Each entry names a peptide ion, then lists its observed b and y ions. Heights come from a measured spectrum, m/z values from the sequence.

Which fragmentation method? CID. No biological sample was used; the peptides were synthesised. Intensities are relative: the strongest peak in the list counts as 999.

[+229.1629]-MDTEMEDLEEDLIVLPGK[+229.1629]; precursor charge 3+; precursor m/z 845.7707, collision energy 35
376.276 149 y1
433.297 30 y2
530.350 999 y3
542.352 15 y8^2+
643.434 268 y4
706.328 30 b4
742.502 179 y5
785.451 60 y12^2+
837.368 15 b5
855.586 30 y6
966.411 45 b6
1081.438 30 b7
1194.522 60 b8
1567.634 15 b11

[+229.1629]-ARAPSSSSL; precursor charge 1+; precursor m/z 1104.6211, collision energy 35
457.308 909 b2
528.346 460 b3
577.283 180 y6
625.398 20 b4
648.320 200 y7
712.430 90 b5
799.462 120 b6
804.421 230 y8
886.494 270 b7
973.526 999 b8

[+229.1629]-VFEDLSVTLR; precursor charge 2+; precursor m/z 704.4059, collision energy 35
288.203 100 y2
329.239 180 b1
344.721 50 y6^2+
389.251 50 y3
402.235 20 y7^2+
476.307 90 b2
488.319 60 y4
575.351 60 y5
605.350 170 b3
688.435 999 y6
720.377 819 b4
803.462 190 y7
833.461 150 b5
920.493 150 b6
932.505 110 y8
1019.561 110 b7
1079.573 490 y9
1120.609 180 b8
1233.693 310 b9

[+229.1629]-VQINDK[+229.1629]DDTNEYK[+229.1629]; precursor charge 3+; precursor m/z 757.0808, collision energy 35
329.239 80 b1
376.276 70 y1
457.297 60 b2
539.339 160 y2
570.381 50 b3
578.858 40 b6^2+
636.372 470 b7^2+
668.382 80 y3
684.424 40 b4
693.885 999 b8^2+
735.896 819 y8^2+
782.425 50 y4
793.409 50 y9^2+
799.451 370 b5
801.430 90 b10^2+
850.431 160 y10^2+
865.952 180 b11^2+
883.472 360 y5
906.973 70 y11^2+
947.483 70 b12^2+
971.002 140 y12^2+
998.499 210 y6
1113.526 50 y7

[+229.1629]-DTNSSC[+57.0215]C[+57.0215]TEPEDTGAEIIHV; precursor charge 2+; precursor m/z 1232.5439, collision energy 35
368.229 10 y3
481.313 30 y4
560.288 30 b3
610.356 20 y5
647.320 40 b4
681.393 10 y6
705.841 20 y13^2+
734.352 60 b5
738.414 30 y7
785.856 20 y14^2+
839.462 150 y8
894.382 70 b6
909.388 20 y16^2+
952.904 10 y17^2+
954.489 70 y9
1054.413 60 b7
1060.449 10 y19^2+
1083.532 10 y10
1155.461 110 b8
1174.004 440 b19^2+
1180.584 360 y11
1284.503 999 b9
1309.627 10 y12
1381.556 20 b10
1410.675 10 y13
1510.599 110 b11
1570.705 20 y14
1625.626 390 b12
1726.673 40 b13
1730.736 10 y15
1783.695 20 b14
1817.768 10 y16
1854.732 30 b15
1983.775 70 b16

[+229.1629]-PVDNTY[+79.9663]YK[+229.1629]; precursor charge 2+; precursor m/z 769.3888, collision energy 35
376.276 200 y1
426.291 150 b2
539.339 80 y2
541.318 999 b3
556.747 20 y6^2+
606.281 10 y7^2+
655.361 140 b4
756.409 40 b5
782.369 50 y3
883.416 120 y4
997.459 689 y5
999.439 50 b6
1112.486 190 y6
1162.502 100 b7
1211.555 50 y7

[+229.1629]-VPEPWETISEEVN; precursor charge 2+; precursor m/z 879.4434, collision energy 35
329.239 233 b1
361.172 33 y3
555.334 266 b3
577.246 200 y5
690.330 466 y6
791.378 133 y7
838.466 166 b5
967.509 300 b6
1068.556 133 b7
1181.640 999 b8
1203.553 133 y10
1268.672 133 b9
1397.715 200 b10
1429.648 200 y12
1526.758 133 b11

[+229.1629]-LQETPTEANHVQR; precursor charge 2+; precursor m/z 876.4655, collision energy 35
303.178 40 y2
343.254 330 b1
402.246 50 y3
471.313 380 b2
539.305 130 y4
576.791 10 y10^2+
600.355 769 b3
653.348 210 y5
675.846 160 b10^2+
701.403 709 b4
724.385 549 y6
725.380 420 b11^2+
798.456 100 b5
853.427 90 y7
899.504 60 b6
954.475 50 y8
1028.546 380 b7
1051.528 999 y9
1099.583 110 b8
1152.576 619 y10
1213.626 230 b9
1281.618 250 y11
1350.685 100 b10
1409.677 340 y12
1449.754 70 b11
1577.812 190 b12

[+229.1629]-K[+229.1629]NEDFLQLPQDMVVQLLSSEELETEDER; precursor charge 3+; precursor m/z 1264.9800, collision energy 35
415.760 30 b3^2+
419.188 30 y3
473.274 260 b4^2+
546.808 90 b5^2+
548.231 40 y4
587.428 20 b1
603.350 90 b6^2+
649.279 230 y5
667.379 669 b7^2+
701.471 70 b2
723.922 440 b8^2+
772.448 20 b9^2+
778.321 150 y6
830.514 70 b3
836.477 100 b10^2+
839.394 10 y14^2+
891.405 200 y7
893.991 360 b11^2+
945.541 220 b4
959.511 390 b12^2+
1003.983 20 y17^2+
1009.045 370 b13^2+
1020.448 200 y8
1058.579 430 b14^2+
1061.496 30 y18^2+
1092.609 90 b5
1122.609 999 b15^2+
1125.526 30 y19^2+
1149.491 190 y9
1174.052 340 y20^2+
1179.151 559 b16^2+
1205.693 160 b6
1230.594 90 y21^2+
1235.693 969 b17^2+
1236.523 370 y10
1279.209 40 b18^2+
1322.725 60 b19^2+
1323.555 879 y11
1333.752 290 b7
1351.166 20 y23^2+
1387.246 140 b20^2+
1436.639 659 y12
1446.836 909 b8
1451.767 310 b21^2+
1508.309 340 b22^2+
1549.723 420 y13
1572.831 549 b23^2+
1603.756 10 y27^2+
1623.354 80 b24^2+
1671.947 30 b10
1677.781 320 y14
1687.876 120 b25^2+
1745.389 390 b26^2+
1776.850 350 y15
1786.974 70 b11
1809.911 120 b27^2+
1875.918 90 y16
1918.014 10 b12

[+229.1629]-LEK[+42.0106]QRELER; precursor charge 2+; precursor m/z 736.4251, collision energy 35
273.648 10 y4^2+
304.162 30 y2
343.254 120 b1
417.246 240 y3
463.785 50 b5^2+
472.297 320 b2
500.780 210 y7^2+
528.306 240 b6^2+
546.288 160 y4
565.302 60 y8^2+
584.848 90 b7^2+
642.402 140 b3
649.369 999 b8^2+
702.389 50 y5
770.461 110 b4
830.448 40 y6
926.562 130 b5
1000.553 170 y7
1055.605 240 b6
1129.596 40 y8
1168.689 60 b7
1297.731 689 b8

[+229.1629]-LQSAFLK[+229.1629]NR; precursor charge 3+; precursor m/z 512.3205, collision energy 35
175.119 120 y1
289.162 30 y2
323.714 20 y3^2+
343.254 170 b1
380.256 70 y4^2+
453.790 120 y5^2+
471.313 200 b2
489.308 150 y6^2+
532.824 160 y7^2+
558.345 180 b3
596.854 579 y8^2+
623.900 849 b7^2+
629.382 609 b4
646.420 70 y3
680.921 999 b8^2+
759.504 40 y4
776.450 320 b5
889.534 90 b6
906.572 90 y5
977.609 20 y6
1064.641 20 y7

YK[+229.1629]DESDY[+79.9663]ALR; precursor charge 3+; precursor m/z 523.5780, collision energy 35
175.119 170 y1
261.168 50 b2^2+
288.203 100 y2
301.639 30 y4^2+
318.681 360 b3^2+
359.240 270 y3
383.203 460 b4^2+
402.668 939 y6^2+
426.719 290 b5^2+
467.189 190 y7^2+
484.232 460 b6^2+
521.328 10 b2
602.270 420 y4
605.747 60 b7^2+
636.355 340 b3
641.266 110 b8^2+
697.808 90 b9^2+
703.332 130 y9^2+
717.297 519 y5
765.398 440 b4
804.329 999 y6
852.430 10 b5
933.371 20 y7
1048.398 30 y8

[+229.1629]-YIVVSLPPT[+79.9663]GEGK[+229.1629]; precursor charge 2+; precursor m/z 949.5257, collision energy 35
376.276 529 y1
393.234 90 b1
433.297 280 y2
449.218 10 y6^2+
497.744 70 y7^2+
506.318 200 b2
562.340 50 y3
597.802 40 y9^2+
605.386 260 b3
619.361 589 y4
647.336 60 y10^2+
696.870 50 y11^2+
704.454 420 b4
753.413 30 y12^2+
791.486 509 b5
800.375 120 y5
897.428 410 y6
904.570 999 b6
994.481 569 y7
1001.623 60 b7
1098.676 20 b8
1107.565 70 y8
1194.597 140 y9
1279.690 140 b9
1293.665 80 y10
1336.712 20 b10
1392.734 60 y11
1465.754 100 b11
1505.818 60 y12
1522.776 90 b12

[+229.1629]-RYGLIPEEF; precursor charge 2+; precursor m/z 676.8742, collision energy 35
295.129 30 y2
360.224 40 b4^2+
386.271 40 b1
416.766 200 b5^2+
424.171 10 y3
465.292 110 b6^2+
521.224 579 y4
529.813 460 b7^2+
549.335 10 b2
594.335 919 b8^2+
606.356 40 b3
634.308 50 y5
719.440 160 b4
804.414 330 y7
832.524 999 b5
1058.620 80 b7
1187.662 30 b8